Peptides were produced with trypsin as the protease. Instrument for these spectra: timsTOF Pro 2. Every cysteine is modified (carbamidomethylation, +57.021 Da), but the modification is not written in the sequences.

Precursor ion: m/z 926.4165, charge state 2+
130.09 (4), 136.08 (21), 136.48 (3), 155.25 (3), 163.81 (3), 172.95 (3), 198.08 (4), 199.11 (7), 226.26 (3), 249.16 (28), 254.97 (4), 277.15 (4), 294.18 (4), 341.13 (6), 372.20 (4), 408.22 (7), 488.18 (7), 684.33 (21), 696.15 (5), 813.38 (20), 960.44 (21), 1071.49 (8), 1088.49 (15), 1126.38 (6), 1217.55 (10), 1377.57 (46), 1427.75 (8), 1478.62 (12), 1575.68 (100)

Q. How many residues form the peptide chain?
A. It has 14 residues.

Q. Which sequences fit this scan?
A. IYPTCEQFEFENFK [0.99]

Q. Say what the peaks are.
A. 130.09 [y1-NH3]; 136.08 [Y immonium]; 199.11 [internal-PT]; 249.16 [a2]; 277.15 [b2]; 294.18 [y2]; 408.22 [y3]; 488.18 [internal-PTCE]; 684.33 [y5]; 813.38 [y6]; 960.44 [y7]; 1071.49 [y8-NH3]; 1088.49 [y8]; 1217.55 [y9]; 1377.57 [y10]; 1478.62 [y11]; 1575.68 [y12]

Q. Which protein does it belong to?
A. Enoyl reductase (ER) domain-containing protein (GSPATT00010437001, A0CTT6), residues 325 to 338; the same sequence is also encoded elsewhere (other genes: 1).